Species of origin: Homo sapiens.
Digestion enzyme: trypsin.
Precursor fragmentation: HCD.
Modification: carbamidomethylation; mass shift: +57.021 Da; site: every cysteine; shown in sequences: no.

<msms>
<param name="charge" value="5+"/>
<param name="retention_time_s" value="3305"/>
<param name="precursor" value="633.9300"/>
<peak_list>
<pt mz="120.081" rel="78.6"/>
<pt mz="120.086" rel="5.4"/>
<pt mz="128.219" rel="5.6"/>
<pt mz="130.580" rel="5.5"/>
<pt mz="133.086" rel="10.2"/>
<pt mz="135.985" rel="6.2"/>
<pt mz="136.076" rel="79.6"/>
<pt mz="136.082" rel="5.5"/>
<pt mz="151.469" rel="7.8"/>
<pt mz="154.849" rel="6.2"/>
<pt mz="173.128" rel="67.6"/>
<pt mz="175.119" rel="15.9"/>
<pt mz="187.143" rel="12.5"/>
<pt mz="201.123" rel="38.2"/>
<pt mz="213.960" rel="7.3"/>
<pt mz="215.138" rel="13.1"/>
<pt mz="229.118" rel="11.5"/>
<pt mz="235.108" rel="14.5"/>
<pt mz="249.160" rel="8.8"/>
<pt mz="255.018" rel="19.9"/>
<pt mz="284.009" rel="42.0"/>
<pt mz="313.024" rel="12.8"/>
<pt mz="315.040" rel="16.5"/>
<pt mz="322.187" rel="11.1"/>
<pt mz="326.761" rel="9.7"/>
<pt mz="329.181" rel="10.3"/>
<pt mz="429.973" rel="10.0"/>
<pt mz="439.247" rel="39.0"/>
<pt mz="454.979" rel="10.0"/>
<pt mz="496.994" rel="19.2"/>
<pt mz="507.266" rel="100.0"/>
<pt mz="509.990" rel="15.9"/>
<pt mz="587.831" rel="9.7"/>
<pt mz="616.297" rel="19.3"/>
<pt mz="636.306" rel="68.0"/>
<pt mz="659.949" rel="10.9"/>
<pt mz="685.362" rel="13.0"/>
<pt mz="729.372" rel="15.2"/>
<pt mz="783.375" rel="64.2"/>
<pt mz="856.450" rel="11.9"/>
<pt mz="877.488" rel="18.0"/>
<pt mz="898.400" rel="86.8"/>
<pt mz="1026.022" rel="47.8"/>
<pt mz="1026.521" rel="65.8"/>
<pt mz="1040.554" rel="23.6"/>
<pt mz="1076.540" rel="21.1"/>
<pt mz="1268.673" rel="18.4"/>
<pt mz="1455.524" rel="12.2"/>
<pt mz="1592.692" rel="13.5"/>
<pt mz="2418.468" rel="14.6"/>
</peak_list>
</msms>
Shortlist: {"SLQTADIATITPDQVRPIAYIDFENAFR": "90%"}
Formula: C142H221N37O45
Theoretical neutral mass: 3164.6142 Da
Error: -0.2 ppm
Neutral mass: 3164.614 Da
Residues whose order the peaks leave open: S1-L2, T4-D6, A8-I10, P12-I21, N25-A26
Explained peaks:
* 175.119 = y1
* 322.187 = y2
* 507.266 = y4
* 636.306 = y5
* 783.375 = y6
* 898.400 = y7
* 1026.022 = y17++
* 1076.540 = y18++
* 201.123 = b2
* 329.181 = b3
* 616.297 = b6
* 729.372 = b7
* 173.128 = a2
* 187.143 = int. TI-CO
* 215.138 = int. TI
* 229.118 = int. DI
* 235.108 = int. AY
* 120.081 = imm. F
* 136.076 = imm. Y
* 1026.521 = y17++ iso1